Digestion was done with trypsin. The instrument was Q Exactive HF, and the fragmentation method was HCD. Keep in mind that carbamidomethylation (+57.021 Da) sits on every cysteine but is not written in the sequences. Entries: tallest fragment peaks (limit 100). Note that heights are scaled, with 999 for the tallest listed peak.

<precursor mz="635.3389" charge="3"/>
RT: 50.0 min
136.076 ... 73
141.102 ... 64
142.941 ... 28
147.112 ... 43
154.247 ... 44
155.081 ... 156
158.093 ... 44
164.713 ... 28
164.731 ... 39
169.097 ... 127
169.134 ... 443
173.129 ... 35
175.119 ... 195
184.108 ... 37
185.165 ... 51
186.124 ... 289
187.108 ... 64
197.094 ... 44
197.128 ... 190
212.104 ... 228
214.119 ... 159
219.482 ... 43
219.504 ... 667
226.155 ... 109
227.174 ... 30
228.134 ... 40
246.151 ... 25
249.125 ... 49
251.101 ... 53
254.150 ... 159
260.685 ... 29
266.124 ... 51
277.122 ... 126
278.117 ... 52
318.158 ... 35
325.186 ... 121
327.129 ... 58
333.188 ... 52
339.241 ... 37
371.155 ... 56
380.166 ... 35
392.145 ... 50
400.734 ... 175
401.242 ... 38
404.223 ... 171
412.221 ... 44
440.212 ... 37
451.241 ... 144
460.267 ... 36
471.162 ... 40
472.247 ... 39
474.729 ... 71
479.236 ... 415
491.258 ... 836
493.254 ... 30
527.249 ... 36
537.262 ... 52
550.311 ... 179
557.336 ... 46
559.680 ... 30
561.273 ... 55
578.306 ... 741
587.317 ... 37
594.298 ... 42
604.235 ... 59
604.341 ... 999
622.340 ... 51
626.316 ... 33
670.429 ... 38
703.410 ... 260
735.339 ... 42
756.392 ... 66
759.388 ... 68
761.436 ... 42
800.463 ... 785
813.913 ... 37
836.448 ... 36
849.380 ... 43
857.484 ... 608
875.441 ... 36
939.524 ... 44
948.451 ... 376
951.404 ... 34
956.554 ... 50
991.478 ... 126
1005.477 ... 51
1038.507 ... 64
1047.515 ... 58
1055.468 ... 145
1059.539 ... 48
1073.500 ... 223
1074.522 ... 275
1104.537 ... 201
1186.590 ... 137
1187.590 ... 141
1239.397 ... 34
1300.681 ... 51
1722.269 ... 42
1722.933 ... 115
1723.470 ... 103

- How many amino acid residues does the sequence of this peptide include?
  The peptide is 20 residues long.

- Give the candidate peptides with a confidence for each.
  VNAGHVPGTDVGPVISAASR
Match confidence: confident

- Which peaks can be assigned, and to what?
  175.119: y1
333.188: y3
404.223: y4
491.258: y5
604.341: y6
703.410: y7
800.463: y8
400.734: y8(2+)
857.484: y9
956.554: y10
214.119: b2
479.236: b5
578.306: b6
948.451: b10
474.729: b10(2+)
1047.515: b11
1104.537: b12
158.093: y1-17
587.317: y6-17
939.524: y10-17
197.094: b2-17
561.273: b6-17
186.124: a2
451.241: a5
550.311: a6
155.081: internal-PG
169.134: internal-VP-28
197.128: internal-VP
254.150: internal-VPG
266.124: internal-AGH
371.155: internal-PGTD
380.166: internal-NAGH
527.249: internal-PGTDVG

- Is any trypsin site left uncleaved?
  No.